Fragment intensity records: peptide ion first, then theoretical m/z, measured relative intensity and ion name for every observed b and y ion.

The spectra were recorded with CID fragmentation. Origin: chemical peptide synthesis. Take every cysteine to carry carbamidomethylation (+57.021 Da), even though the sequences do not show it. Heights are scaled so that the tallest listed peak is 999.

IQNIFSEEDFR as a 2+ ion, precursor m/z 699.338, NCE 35
242.15	180 [b2]
322.19	220 [y2]
356.19	180 [b3]
437.21	60 [y3]
469.28	260 [b4]
566.26	180 [y4]
578.77	30 [y9^2]
616.35	120 [b5]
642.80	140 [y10^2]
782.33	380 [y6]
832.42	70 [b7]
929.40	999 [y7]
961.46	30 [b8]
1042.48	140 [y8]
1076.49	150 [b9]
1156.53	669 [y9]
1223.56	20 [b10]

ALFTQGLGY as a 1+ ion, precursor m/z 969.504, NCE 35
332.20	38 [b3]
409.21	26 [y4]
433.24	51 [b4]
537.27	179 [y5]
561.30	218 [b5]
618.32	256 [b6]
638.31	333 [y6]
731.41	999 [b7]
785.38	295 [y7]
788.43	551 [b8]

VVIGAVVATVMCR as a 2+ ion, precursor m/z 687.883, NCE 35
312.23	22 [b3]
335.15	289 [y2]
369.25	44 [b4]
440.29	266 [b5]
466.19	843 [y3]
468.24	22 [y8^2]
539.36	533 [b6]
565.26	555 [y4]
588.82	488 [y11^2]
638.42	577 [b7]
666.31	755 [y5]
709.46	355 [b8]
737.34	977 [y6]
810.51	244 [b9]
836.41	999 [y7]
909.58	178 [b10]
935.48	422 [y8]
1006.52	89 [y9]
1040.62	244 [b11]
1063.54	266 [y10]
1176.62	155 [y11]
1200.65	67 [b12]

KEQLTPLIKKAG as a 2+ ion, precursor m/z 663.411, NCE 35
258.14	50 [b2]
275.17	150 [y3]
386.20	20 [b3]
403.27	140 [y4]
470.81	20 [y9^2]
499.29	50 [b4]
516.35	50 [y5]
526.33	60 [b9^2]
534.84	40 [y10^2]
590.38	979 [b10^2]
599.36	240 [y11^2]
600.34	210 [b5]
625.90	999 [b11^2]
629.43	10 [y6]
726.49	390 [y7]
810.47	100 [b7]
827.53	150 [y8]
923.56	519 [b8]
940.62	80 [y9]
1051.65	509 [b9]
1068.68	90 [y10]
1197.72	70 [y11]

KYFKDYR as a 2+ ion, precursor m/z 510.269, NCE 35
175.12	20 [y1]
292.17	70 [b2]
338.18	999 [y2]
439.23	40 [b3]
453.21	40 [y3]
567.33	30 [b4]
581.30	50 [y4]
682.36	390 [b5]
728.37	270 [y5]

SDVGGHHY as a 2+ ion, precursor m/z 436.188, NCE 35
182.08	90 [y1]
203.07	110 [b2]
285.62	30 [y5^2]
302.13	70 [b3]
319.14	70 [y2]
335.16	999 [y6^2]
345.65	50 [b7^2]
359.16	30 [b4]
392.67	80 [y7^2]
456.20	30 [y3]
513.22	110 [y4]
553.24	30 [b6]
570.24	739 [y5]
669.31	250 [y6]
690.30	80 [b7]

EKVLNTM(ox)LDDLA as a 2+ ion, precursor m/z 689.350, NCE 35
203.14	54 [y2]
258.14	91 [b2]
318.17	54 [y3]
343.20	36 [b6^2]
357.21	182 [b3]
433.19	73 [y4]
470.30	381 [b4]
473.26	73 [b8^2]
530.77	182 [b9^2]
546.28	254 [y5]
584.34	309 [b5]
588.28	926 [b10^2]
624.83	381 [y11^2]
644.83	999 [b11^2]
693.31	36 [y6]
794.36	509 [y7]
832.42	291 [b7]
908.40	690 [y8]
945.51	272 [b8]
1021.49	236 [y9]
1060.53	254 [b9]
1120.56	218 [y10]
1175.56	636 [b10]

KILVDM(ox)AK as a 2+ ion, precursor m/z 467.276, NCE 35
147.11	30 [y1]
218.15	10 [y2]
227.67	20 [b4^2]
240.61	40 [y4^2]
242.19	120 [b2]
346.69	40 [y6^2]
355.27	60 [b3]
358.70	200 [b6^2]
365.19	170 [y3]
394.22	30 [b7^2]
403.23	60 [y7^2]
454.34	200 [b4]
480.21	120 [y4]
569.37	140 [b5]
579.28	270 [y5]
692.36	999 [y6]
716.40	90 [b6]
787.44	70 [b7]
805.45	649 [y7]

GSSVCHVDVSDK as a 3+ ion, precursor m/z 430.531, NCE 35
145.06	50 [b2]
331.16	20 [b4]
400.20	30 [y7^2]
421.68	30 [b8^2]
448.24	20 [y4]
480.22	200 [y8^2]
529.75	170 [y9^2]
563.27	50 [y5]
573.27	999 [y10^2]
662.34	10 [y6]

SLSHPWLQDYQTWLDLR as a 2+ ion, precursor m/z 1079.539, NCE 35
403.23	60 [y3]
425.21	200 [b4]
516.31	60 [y4]
522.27	20 [b5]
702.39	100 [y5]
708.35	80 [b6]
803.44	210 [y6]
821.43	150 [b7]
867.44	380 [y13^2]
931.50	130 [y7]
935.94	140 [b15^2]
949.49	120 [b8]
979.48	210 [y15^2]
1036.02	20 [y16^2]
1064.52	290 [b9]
1094.56	529 [y8]
1209.59	310 [y9]
1227.58	60 [b10]
1337.65	370 [y10]
1355.64	90 [b11]
1450.73	270 [y11]
1456.69	40 [b12]
1636.81	130 [y12]
1642.76	40 [b13]
1733.86	999 [y13]
1755.85	40 [b14]
1870.88	260 [b15]
1983.96	30 [b16]

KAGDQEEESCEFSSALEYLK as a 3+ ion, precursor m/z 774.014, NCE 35
260.20	60 [y2]
276.66	10 [y4^2]
368.72	20 [y6^2]
372.19	20 [b4]
423.26	420 [y3]
444.19	10 [b8^2]
455.75	20 [y8^2]
487.71	60 [b9^2]
500.25	40 [b5]
529.28	140 [y9^2]
552.30	609 [y4]
567.72	110 [b10^2]
593.80	50 [y10^2]
629.29	40 [b6]
632.24	450 [b11^2]
665.39	629 [y5]
673.82	170 [y11^2]
705.78	749 [b12^2]
717.33	150 [y12^2]
736.42	440 [y6]
749.29	490 [b13^2]
758.33	100 [b7]
792.81	110 [b14^2]
823.46	659 [y7]
828.33	420 [b15^2]
846.38	70 [y14^2]
884.87	490 [b16^2]
887.37	160 [b8]
910.49	999 [y8]
949.39	390 [b17^2]
974.41	130 [b9]
1030.92	320 [b18^2]
1032.44	150 [y17^2]
1057.56	509 [y9]
1060.95	20 [y18^2]
1087.47	929 [b19^2]
1096.47	50 [y19^2]
1134.44	80 [b10]
1186.60	140 [y10]
1263.48	140 [b11]
1346.63	20 [y11]
1410.55	20 [b12]